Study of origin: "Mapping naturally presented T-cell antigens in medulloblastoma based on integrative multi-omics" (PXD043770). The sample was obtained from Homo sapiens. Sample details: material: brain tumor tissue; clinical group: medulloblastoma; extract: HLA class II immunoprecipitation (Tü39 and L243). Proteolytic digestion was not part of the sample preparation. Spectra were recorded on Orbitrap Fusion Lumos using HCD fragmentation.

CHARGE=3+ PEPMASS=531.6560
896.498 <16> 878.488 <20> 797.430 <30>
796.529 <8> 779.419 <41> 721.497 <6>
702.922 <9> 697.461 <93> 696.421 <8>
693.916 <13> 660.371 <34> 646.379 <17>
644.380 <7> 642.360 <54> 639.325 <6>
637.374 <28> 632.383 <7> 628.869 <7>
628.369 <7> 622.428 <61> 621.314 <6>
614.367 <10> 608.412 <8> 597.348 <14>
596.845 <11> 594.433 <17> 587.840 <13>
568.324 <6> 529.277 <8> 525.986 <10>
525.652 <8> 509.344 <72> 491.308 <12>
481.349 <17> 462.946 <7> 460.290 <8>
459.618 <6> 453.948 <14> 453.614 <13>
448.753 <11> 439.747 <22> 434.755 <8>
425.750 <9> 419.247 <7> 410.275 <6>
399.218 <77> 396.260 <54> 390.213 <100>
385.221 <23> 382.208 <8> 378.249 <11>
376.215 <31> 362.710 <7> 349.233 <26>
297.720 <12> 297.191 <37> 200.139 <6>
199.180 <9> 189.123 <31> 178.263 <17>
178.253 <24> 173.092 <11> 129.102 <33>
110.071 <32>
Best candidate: EAKAFLHVPAKVIIG [90%]
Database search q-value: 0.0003
Source protein: Nidogen-1 (NID1, P14543)
Location: 968-982
Order not fixed by the main ion series: E1-L6, P9-K11, I14-G15
Explained peaks: 189.123 = y2; 697.461 = y7; 349.233 = y7^2; 796.529 = y8; 660.371 = b6; 797.430 = b7; 399.218 = b7^2; 896.498 = b8; 448.753 = b8^2; 596.845 = b11^2; 646.379 = b12^2; 702.922 = b13^2; 382.208 = b4-H2O; 529.277 = b5-H2O; 642.360 = b6-H2O; 779.419 = b7-H2O; 390.213 = b7-H2O^2; 878.488 = b8-H2O; 439.747 = b8-H2O^2; 587.840 = b11-H2O^2; 637.374 = b12-H2O^2; 693.916 = b13-H2O^2; 173.092 = a2; 525.652 = prec-H2O^3; 200.139 = int(AK); 297.191 = int(PAK); 396.260 = int(VPAK); 460.290 = int(KAFL); 509.344 = int(PAKVI); 622.428 = int(PAKVII); 110.071 = Imm-H; 525.986 = prec-H2O^3 iso1; 597.348 = b11^2 iso1